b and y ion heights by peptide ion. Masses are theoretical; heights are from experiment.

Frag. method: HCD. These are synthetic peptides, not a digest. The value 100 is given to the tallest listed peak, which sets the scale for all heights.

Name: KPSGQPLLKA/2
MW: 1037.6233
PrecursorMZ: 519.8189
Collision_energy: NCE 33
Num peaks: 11
218.150 57 y_2+
226.155 12 b_2+
298.164 13 b_6++
331.234 14 y_3+
455.771 29 y_9++
498.267 43 b_5+
541.371 16 y_5+
708.404 55 b_7+
813.483 16 y_8+
821.488 100 b_8+
910.536 62 y_9+

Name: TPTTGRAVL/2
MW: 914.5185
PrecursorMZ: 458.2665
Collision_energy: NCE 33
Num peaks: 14
132.102 8 y_1+
199.108 21 b_2+
300.155 3 b_3+
308.692 1 y_6++
343.185 3 b_7++
392.719 5 b_8++
407.743 35 y_8++
458.309 8 y_4+
515.330 21 y_5+
616.378 59 y_6+
685.363 2 b_7+
717.425 100 y_7+
784.431 2 b_8+
814.478 16 y_8+

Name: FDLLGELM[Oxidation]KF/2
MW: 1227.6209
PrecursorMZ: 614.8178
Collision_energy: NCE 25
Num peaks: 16
166.086 12 y_1+
263.103 41 b_2+
294.181 14 y_2+
376.187 68 b_3+
441.217 9 y_3+
483.770 7 y_8++
489.271 11 b_4+
554.301 11 y_4+
675.335 5 b_6+
683.343 8 y_5+
740.365 100 y_6+
853.449 46 y_7+
935.454 5 b_8+
966.533 28 y_8+
1063.549 5 b_9+
1081.560 9 y_9+

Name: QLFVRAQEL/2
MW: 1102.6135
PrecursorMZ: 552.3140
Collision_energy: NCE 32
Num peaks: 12
132.102 12 y_1+
242.150 8 b_2+
261.145 2 y_2+
389.218 4 b_3+
486.767 11 b_8++
616.341 24 y_5+
644.388 2 b_5+
715.410 34 y_6+
843.484 3 b_7+
862.478 100 y_7+
972.526 3 b_8+
975.562 11 y_8+

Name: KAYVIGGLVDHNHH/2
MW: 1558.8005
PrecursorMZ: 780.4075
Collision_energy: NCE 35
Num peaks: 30
156.077 100 y_1+
200.139 20 b_2+
293.136 25 y_2+
363.203 39 b_3+
407.179 28 y_3+
462.271 54 b_4+
464.723 1 y_8++
493.234 5 y_9++
544.237 44 y_4+
549.776 8 y_10++
575.355 25 b_5+
577.322 3 b_11++
599.310 3 y_11++
632.377 5 b_6+
634.343 4 b_12++
659.264 20 y_5+
680.841 6 y_12++
689.398 9 b_7+
702.873 3 b_13++
716.360 3 y_13++
758.333 11 y_6+
871.417 4 y_7+
901.551 4 b_9+
928.438 12 y_8+
985.460 51 y_9+
1016.578 7 b_10+
1098.544 37 y_10+
1153.636 3 b_11+
1197.612 11 y_11+
1267.679 4 b_12+

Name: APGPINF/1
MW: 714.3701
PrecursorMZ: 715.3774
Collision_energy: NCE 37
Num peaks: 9
166.086 85 y_1+
169.097 27 b_2+
226.119 30 b_3+
280.129 53 y_2+
436.255 59 b_5+
490.266 61 y_4+
547.287 31 y_5+
550.298 26 b_6+
644.340 100 y_6+

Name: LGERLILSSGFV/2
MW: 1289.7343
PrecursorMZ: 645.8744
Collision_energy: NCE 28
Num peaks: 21
118.086 12 y_1+
265.155 39 y_2+
322.176 8 y_3+
398.258 3 b_7++
409.208 7 y_4+
441.774 4 b_8++
456.257 3 b_4+
485.290 3 b_9++
496.240 10 y_5+
513.801 16 b_10++
569.341 7 b_5+
587.335 8 b_11++
609.324 9 y_6+
682.425 28 b_6+
722.408 1 y_7+
795.509 41 b_7+
882.541 20 b_8+
969.573 17 b_9+
1026.594 100 b_10+
1173.663 21 b_11+
1177.658 1 y_11+

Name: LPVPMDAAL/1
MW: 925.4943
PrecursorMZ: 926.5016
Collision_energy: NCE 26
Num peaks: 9
211.144 2 b_2+
310.213 4 b_3+
538.306 3 b_5+
617.296 100 y_6+
653.333 10 b_6+
716.365 7 y_7+
724.370 14 b_7+
795.407 20 b_8+
813.417 8 y_8+

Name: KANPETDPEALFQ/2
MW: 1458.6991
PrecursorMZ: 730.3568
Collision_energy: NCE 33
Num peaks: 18
147.076 100 y_1+
200.139 2 b_2+
294.145 86 y_2+
314.182 9 b_3+
407.229 3 y_3+
427.206 6 b_8++
491.727 11 b_9++
527.246 13 b_10++
540.278 5 b_5+
583.788 4 b_11++
641.325 4 b_6+
704.361 3 y_6+
756.352 27 b_7+
853.405 4 b_8+
982.448 11 b_9+
1053.485 29 b_10+
1166.569 25 b_11+
1313.637 4 b_12+

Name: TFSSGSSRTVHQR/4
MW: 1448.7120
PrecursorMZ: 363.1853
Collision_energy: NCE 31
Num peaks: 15
175.119 20 y_1+
220.622 4 y_3++
249.123 4 b_2+
303.178 9 y_2+
324.177 2 y_8+++
372.195 8 y_10+++
398.730 2 y_6++
440.236 12 y_3+
442.246 8 y_7++
485.762 16 y_8++
514.273 100 y_9++
539.305 2 y_4+
557.789 76 y_10++
601.305 30 y_11++
640.353 7 y_5+